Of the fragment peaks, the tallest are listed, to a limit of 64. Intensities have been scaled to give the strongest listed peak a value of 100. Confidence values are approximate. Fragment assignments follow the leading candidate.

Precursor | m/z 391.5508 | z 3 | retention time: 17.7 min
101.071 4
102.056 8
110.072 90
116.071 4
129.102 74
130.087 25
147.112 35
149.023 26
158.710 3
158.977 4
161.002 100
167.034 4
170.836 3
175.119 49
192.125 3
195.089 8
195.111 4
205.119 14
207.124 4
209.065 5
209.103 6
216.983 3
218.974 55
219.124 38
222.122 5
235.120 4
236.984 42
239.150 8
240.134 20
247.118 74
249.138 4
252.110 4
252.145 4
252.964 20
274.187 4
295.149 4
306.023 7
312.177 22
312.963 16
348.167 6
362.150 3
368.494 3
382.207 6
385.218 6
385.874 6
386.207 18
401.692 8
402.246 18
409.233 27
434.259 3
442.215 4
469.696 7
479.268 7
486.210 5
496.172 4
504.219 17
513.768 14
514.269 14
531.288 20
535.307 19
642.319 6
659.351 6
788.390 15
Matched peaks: y1 +R = 175.119 | y2 +V = 274.187 | y3 +Q = 402.246 | y4 +E = 531.288 | y5 +Q = 659.351 | y6 +E = 788.390 | b6 2+ = 386.207 | y3-NH3 = 385.218 | y5-NH3 = 642.319 | y8-H2O 2+ = 513.768 | b2-H2O = 239.150 | b2-NH3 = 240.134 | b4-NH3 2+ = 249.138 | p-NH3 3+ = 385.874 | imm. Q = 101.071 | imm. E = 102.056 | y8-H2O 2+ isotope = 514.269
Call: KQKEQEQVR (very high)
PTMs: none | Monoisotopic mass: 1171.6309 Da | Explained intensity: 21% | Bond coverage: 6 of 8 | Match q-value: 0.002 | Order not shown by the fragments: K1-K3

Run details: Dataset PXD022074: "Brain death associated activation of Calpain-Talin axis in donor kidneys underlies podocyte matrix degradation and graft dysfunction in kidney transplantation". Derived from Homo sapiens. Sample details: run type: fraction series; material: kidney cortex biopsy, pooled; fraction: gel slice 12. Proteins were subjected to digestion with trypsin. The instrument in this experiment was Q Exactive HF.